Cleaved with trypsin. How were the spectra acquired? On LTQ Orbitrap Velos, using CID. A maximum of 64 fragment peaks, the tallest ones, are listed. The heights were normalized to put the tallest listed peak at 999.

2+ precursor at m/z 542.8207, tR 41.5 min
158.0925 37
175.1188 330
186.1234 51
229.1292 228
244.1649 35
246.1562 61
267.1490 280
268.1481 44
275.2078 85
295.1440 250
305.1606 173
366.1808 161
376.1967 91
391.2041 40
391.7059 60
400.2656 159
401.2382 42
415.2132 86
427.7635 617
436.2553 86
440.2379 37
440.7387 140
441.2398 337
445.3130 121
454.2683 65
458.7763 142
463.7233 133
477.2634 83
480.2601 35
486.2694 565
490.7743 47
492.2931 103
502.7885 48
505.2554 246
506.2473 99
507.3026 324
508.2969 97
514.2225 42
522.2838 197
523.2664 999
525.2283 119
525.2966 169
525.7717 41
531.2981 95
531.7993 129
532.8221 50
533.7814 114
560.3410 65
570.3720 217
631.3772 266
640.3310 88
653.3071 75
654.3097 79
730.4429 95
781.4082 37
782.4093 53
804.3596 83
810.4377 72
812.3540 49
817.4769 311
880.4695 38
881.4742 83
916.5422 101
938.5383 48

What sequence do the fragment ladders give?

Converting the precursor at m/z 542.8207 (2+) to neutral mass gives 1083.627 Da.

From the C-terminus, the y series, with water plus one proton (19.018) as its origin:
y2 275.2078: +256.1900 = maybe K + K
y4 445.3130: +170.1052 = a gap that fits A + V, or G + L/I (order open)
y5 560.3410: +115.0280 = D
y6 631.3772: +71.0362 = A
y7 730.4429: +99.0657 = V
y8 817.4769: +87.0340 = S
y9 916.5422: +99.0653 = V
From: last y ion; to: whole peptide (MH+); difference: 168.09 = a gap that fits A + P (order open)

Reading from the N-terminal end, the b series starts at a proton (1.007):
b? 454.2683: +453.2610 = residues left unassigned
b? 525.2966: +71.0283 = A
b? 640.3310: +115.0344 = D
b? 810.4377: +170.1067 = a gap that fits A + V, or G + L/I (order open)
b? 938.5383: +128.1006 = K
Between the last b ion and the whole peptide (MH+ - H2O): 128.09 = K

What the steps support is [168.09]VSVAD[170.1067]KK; they leave the rest open.

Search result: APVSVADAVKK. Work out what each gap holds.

AP accounts for the 168.09 gap (calc. 168.090).
AV accounts for the 170.1067 gap (calc. 170.106).
Whole peptide: calculated 1083.629 Da, measured 1083.627.

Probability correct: 99%
Assigned peaks:
m/z 275.2078: y2
m/z 436.2553: b5-H2O
m/z 445.3130: y4
m/z 454.2683: b5
m/z 458.7763: y9²⁺
m/z 507.3026: y10²⁺
m/z 525.2966: b6
m/z 560.3410: y5
m/z 631.3772: y6
m/z 640.3310: b7
m/z 730.4429: y7
m/z 810.4377: b9
m/z 817.4769: y8
m/z 916.5422: y9
m/z 938.5383: b10